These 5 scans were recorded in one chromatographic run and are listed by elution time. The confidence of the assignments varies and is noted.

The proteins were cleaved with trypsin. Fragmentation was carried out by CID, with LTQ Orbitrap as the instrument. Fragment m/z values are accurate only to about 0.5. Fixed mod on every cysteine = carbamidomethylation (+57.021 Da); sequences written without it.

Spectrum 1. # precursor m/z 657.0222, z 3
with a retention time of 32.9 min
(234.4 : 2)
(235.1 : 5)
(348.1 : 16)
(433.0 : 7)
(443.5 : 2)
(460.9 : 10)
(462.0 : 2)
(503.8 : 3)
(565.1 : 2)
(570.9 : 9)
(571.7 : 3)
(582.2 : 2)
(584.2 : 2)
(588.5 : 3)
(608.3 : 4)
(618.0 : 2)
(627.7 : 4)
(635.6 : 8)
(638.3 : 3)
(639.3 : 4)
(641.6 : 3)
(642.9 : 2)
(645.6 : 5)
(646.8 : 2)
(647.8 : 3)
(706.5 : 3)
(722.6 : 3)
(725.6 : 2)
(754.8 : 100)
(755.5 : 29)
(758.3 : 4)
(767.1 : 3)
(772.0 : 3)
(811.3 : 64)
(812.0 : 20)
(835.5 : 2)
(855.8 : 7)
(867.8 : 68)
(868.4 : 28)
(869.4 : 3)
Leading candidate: SM[+15.9949]ILPQM[+15.9949]VGLTIAVHNGR (good)
Chemical formula: C84H145N25O25S2 | Precursor neutral mass: 1968.045 Da
Ion assignments: {"b2": 235.1, "b3": 348.1, "b4": 460.9, "b4 13C": 462.0, "y5": 582.2, "y13²⁺": 706.5, "y14²⁺": 754.8, "y15²⁺": 811.3, "y16²⁺": 868.4}

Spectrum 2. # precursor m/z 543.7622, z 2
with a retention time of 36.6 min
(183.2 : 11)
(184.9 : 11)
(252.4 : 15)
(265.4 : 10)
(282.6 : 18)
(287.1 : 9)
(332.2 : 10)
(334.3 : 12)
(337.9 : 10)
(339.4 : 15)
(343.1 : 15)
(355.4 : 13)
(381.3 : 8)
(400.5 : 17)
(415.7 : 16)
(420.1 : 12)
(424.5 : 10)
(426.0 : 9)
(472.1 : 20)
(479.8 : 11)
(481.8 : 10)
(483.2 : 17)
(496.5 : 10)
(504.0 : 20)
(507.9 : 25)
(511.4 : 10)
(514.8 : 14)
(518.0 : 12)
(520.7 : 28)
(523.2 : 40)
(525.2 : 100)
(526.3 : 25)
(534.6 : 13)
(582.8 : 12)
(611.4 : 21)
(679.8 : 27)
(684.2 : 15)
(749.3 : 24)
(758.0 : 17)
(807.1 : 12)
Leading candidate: VGVFTSTDNF (fair)
Precursor neutral mass: 1085.510 Da
Ion assignments: {"b5": 504.0, "precursor-H2O²⁺": 534.6, "y5": 582.8, "y6": 684.2, "b8": 807.1}

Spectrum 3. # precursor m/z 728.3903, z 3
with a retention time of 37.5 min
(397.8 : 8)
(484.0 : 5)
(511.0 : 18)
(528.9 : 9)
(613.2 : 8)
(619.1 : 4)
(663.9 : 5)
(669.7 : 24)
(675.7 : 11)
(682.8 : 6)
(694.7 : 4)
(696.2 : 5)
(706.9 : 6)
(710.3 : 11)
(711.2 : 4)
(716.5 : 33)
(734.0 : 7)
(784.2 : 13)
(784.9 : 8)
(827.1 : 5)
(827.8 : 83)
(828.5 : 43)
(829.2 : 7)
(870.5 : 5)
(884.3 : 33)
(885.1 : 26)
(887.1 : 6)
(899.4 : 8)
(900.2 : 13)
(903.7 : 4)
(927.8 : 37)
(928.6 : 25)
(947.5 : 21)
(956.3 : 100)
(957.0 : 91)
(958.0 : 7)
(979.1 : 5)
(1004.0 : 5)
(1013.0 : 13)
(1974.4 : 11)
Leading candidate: TGIGSISTETGVLREAPYGFK (firm)
Chemical formula: C97H155N25O32 | Precursor neutral mass: 2182.149 Da
Ion assignments: {"y12²⁺": 669.7, "y19³⁺": 675.7, "y20³⁺": 694.7, "y13²⁺": 734.0, "y14²⁺": 784.2, "y15²⁺": 827.8, "y16²⁺": 884.3, "y17²⁺": 927.8, "b10": 947.5, "y18²⁺": 956.3, "y19-H2O²⁺": 1004.0, "y19²⁺": 1013.0}

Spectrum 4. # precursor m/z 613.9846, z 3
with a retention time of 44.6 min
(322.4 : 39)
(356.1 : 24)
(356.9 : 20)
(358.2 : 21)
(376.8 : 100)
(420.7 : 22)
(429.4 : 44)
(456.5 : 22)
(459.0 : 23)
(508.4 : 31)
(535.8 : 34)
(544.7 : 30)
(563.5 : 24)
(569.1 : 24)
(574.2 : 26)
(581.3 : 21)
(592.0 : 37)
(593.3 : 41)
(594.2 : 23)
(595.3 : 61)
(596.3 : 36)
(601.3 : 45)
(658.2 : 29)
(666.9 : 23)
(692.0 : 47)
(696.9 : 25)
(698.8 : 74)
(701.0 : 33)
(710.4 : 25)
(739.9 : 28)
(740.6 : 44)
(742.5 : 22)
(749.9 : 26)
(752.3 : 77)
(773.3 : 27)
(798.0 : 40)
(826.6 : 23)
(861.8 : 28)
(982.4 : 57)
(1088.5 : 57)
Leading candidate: TSERLASLDDPFSVFR (firm)
Chemical formula: C81H126N22O27 | Precursor neutral mass: 1838.932 Da
Ion assignments: {"y2": 322.4, "y6²⁺": 376.8, "b8-H2O²⁺": 420.7, "b8²⁺": 429.4, "y4": 508.4, "b10²⁺": 544.7, "y10²⁺": 592.0, "b11²⁺": 593.3, "b6": 658.2, "b12²⁺": 666.9, "b13²⁺": 710.4, "y6": 752.3, "y14²⁺": 826.6, "y8": 982.4, "b10": 1088.5}

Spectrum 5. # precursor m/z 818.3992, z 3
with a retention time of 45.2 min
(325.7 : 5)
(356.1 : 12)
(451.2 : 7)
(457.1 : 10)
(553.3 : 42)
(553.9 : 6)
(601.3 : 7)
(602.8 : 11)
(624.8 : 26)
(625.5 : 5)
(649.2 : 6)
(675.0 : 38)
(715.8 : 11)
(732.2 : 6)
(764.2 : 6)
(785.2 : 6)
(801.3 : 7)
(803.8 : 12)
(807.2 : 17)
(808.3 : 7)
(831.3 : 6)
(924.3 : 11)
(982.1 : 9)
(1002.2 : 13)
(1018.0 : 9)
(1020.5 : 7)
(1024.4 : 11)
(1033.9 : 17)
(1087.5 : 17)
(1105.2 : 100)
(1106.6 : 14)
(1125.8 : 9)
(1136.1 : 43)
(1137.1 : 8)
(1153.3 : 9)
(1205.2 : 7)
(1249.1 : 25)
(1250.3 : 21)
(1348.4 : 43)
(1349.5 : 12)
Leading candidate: LAGM[+15.9949]EDGFGEILVPTEEVVEM[+15.9949]R (good)
Chemical formula: C105H169N25O38S2 | Precursor neutral mass: 2452.176 Da
Ion assignments: {"y3": 451.2, "y9²⁺": 553.3, "y10²⁺": 602.8, "b12²⁺": 625.5, "y5": 649.2, "b13²⁺": 675.0, "y12²⁺": 715.8, "b19²⁺": 1002.2, "y18-NH3²⁺ or y18-H2O²⁺": 1024.4, "y9": 1105.2, "y19²⁺": 1106.6, "y20-H2O²⁺": 1125.8, "b11": 1136.1, "b11 13C": 1137.1, "b13": 1348.4, "b13 13C": 1349.5}